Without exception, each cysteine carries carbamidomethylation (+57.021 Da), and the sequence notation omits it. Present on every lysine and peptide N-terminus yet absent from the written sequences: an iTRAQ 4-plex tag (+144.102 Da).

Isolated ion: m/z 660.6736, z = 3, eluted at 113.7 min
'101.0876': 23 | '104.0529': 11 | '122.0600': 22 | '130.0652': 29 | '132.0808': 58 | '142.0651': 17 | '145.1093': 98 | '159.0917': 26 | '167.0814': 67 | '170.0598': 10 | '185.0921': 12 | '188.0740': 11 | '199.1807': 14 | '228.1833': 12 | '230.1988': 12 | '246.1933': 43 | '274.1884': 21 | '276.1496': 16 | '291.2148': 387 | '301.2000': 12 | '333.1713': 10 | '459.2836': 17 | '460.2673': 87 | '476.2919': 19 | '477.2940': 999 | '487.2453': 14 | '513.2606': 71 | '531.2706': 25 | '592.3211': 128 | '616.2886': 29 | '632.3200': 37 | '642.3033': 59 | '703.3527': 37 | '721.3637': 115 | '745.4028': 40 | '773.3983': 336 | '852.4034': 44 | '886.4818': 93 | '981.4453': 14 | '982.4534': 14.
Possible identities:
1. MGPTELLIEMEDWK (prob. 99%)
Modified residues: only the fixed ones
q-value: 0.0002
Organism: Homo sapiens
Precursor neutral mass: 1978.999 Da
Order not fixed by the main ion series: P3-T4, E5-L6
Peaks accounted for:
'101.0876': 23 ? | '104.0529': 11 immonium M | '122.0600': 22 ? | '130.0652': 29 ? | '132.0808': 58 ? | '142.0651': 17 ? | '145.1093': 98 tag ion | '159.0917': 26 immonium W | '167.0814': 67 ? | '170.0598': 10 ? | '185.0921': 12 ? | '188.0740': 11 ? | '199.1807': 14 ? | '228.1833': 12 ? | '230.1988': 12 ? | '246.1933': 43 ? | '274.1884': 21 y1-NH3 | '276.1496': 16 b1 | '291.2148': 387 y1 | '301.2000': 12 ? | '333.1713': 10 b2 | '459.2836': 17 y2-H2O | '460.2673': 87 y2-NH3 | '476.2919': 19 ? | '477.2940': 999 y2 | '487.2453': 14 ? | '513.2606': 71 b4-H2O | '531.2706': 25 b4 | '592.3211': 128 y3 | '616.2886': 29 ? | '632.3200': 37 ? | '642.3033': 59 b5-H2O | '703.3527': 37 y4-H2O | '721.3637': 115 y4 | '745.4028': 40 a6 | '773.3983': 336 b6 | '852.4034': 44 y5 | '886.4818': 93 b7 | '981.4453': 14 y6 | '982.4534': 14 y6 iso1.

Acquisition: The specimen is from Homo sapiens. Sample conditions: material: brain vessel tissue; groups in itraq mix: control and three intracranial aneurysm subgroups (pooled). Peptides were generated by digestion with trypsin. The spectra come from LTQ Orbitrap, and fragmentation was by HCD.